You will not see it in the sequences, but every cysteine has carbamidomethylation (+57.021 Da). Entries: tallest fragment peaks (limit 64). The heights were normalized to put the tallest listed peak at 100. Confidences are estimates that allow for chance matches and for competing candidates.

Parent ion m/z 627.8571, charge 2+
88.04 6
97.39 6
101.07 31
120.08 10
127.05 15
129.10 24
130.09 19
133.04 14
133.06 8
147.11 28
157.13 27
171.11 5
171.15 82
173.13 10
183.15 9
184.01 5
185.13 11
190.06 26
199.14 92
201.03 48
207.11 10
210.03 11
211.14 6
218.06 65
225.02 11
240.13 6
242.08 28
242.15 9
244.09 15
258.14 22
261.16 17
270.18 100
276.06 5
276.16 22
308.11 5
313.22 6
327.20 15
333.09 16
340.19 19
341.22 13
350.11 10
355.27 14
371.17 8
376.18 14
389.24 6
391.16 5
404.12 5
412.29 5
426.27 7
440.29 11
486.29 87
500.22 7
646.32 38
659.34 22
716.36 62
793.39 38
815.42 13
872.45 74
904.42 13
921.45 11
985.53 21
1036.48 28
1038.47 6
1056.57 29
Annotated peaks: 88.04 [imm D], 129.10 [y1-H2O], 130.09 [y1-NH3], 147.11 [y1], 157.13 [internal AI-CO], 171.11 [internal VA], 171.15 [a2], 185.13 [internal AI], 199.14 [b2], 242.15 [internal AIG], 261.16 [y2], 270.18 [b3], 327.20 [internal IGVG], 341.22 [internal VAIG], 376.18 [y3], 412.29 [a5], 440.29 [b5], 659.34 [y6], 716.36 [y7], 815.42 [y8], 872.45 [y9], 985.53 [y10], 1056.57 [y11]
Suggested sequence: VVAIGVGPSVDNK
Estimated confidence: secure, 99%
Modifications: none
Formula: C55H95N15O18
Mass error: +1.4 ppm
Cleavages seen: 9 of 12
From protein: VWFA domain-containing protein (PLOB_00006246, A0ABN8QGV6)
Organism: Porites lobata
Neutral mass: 1253.700 Da
Residues whose order the peaks leave open: P8-V10

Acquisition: This sample is of Porites lobata origin. Coral host S9 fraction in 6 M urea, centrifuged to remove zooxanthellae; reduced, alkylated, trypsin-digested; nanoLC C18 (5-35% acetonitrile, 90 min) on Q Exactive, top-20 DDA, triplicate injections, QC every 5th injection. Sample conditions: material: coral fragment; extract: host S9 post-mitochondrial protein fraction, tryptic digest. The proteins had been digested by trypsin. Run on Q Exactive, fragmented with HCD.